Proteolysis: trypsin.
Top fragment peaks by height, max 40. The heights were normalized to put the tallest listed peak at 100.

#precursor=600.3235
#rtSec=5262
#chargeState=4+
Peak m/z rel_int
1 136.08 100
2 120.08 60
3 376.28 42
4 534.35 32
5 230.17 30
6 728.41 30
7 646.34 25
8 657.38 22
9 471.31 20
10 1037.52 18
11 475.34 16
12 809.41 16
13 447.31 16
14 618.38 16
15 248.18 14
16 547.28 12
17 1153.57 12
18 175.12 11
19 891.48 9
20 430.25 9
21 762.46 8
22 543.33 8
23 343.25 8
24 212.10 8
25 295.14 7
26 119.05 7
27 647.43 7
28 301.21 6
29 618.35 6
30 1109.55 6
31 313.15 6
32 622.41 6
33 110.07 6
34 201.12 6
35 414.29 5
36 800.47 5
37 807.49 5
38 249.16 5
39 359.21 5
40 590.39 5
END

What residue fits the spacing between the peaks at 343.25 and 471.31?
They sit 128.06 apart, and that matches glutamine (Q) (residue mass 128.06).

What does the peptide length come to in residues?
Length: 17 residues.

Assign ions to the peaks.
- 376.28: y1+
- 475.34: y2+
- 622.41: y3+
- 807.49: y5+
- 343.25: b1+
- 471.31: b2+
- 618.38: b3+
- 1109.55: b7+
- 590.39: a3+
- 295.14: internal PNT-H2O
- 313.15: internal PNT
- 120.08: Imm-F
- 230.17: intact tag

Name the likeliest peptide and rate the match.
{"(+229.16)-LQFFDNDAPNTVANFVK(+229.16)": "99%"}
Another precursor seems to contribute: (+229.16)-AEINAYFDISAK(+229.16), charge 3, m/z 600.67; its peaks: b2+ 430.25, y2+ 447.31, y3+ 534.35, b3+ 543.33, y4+ 647.43, b4+ 657.38, b5+ 728.41, y5+ 762.46, b6+ 891.48, b8+ 1153.57